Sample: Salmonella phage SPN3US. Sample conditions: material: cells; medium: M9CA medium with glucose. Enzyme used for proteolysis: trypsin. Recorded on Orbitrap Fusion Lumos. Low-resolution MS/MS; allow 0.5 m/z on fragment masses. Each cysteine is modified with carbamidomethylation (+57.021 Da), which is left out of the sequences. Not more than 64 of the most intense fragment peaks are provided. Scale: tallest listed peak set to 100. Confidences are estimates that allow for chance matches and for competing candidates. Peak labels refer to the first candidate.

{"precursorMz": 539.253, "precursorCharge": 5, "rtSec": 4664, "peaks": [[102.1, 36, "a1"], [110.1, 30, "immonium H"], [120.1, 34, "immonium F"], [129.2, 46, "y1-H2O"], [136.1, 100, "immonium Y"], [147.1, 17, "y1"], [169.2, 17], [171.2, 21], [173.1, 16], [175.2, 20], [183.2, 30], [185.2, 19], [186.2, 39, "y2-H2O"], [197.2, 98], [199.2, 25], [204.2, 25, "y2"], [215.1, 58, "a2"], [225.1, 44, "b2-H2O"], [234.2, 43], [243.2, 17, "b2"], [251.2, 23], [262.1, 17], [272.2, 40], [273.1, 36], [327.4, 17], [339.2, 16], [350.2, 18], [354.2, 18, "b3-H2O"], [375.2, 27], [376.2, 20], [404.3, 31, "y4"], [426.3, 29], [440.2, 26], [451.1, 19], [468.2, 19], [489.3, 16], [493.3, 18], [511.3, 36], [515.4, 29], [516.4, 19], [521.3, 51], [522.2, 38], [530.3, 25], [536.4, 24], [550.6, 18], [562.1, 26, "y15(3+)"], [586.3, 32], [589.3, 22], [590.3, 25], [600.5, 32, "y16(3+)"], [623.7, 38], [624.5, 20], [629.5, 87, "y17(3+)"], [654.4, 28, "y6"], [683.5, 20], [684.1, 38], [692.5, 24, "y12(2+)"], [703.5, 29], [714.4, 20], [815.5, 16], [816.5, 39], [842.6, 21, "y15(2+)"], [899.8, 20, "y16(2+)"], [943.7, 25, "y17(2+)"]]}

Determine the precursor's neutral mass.
M = (m/z − 1.00728) × 5 = 2691.229 Da.

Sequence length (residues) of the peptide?
It contains 24 residues.

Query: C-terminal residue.
Lysine [K].

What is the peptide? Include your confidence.
ELESGQYSDGDKHAFDQMLHSLGK [99%]

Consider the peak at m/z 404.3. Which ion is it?
The ion y4 gives the peak at m/z 404.3; it corresponds to the last 4 residues (SLGK), charge 1+.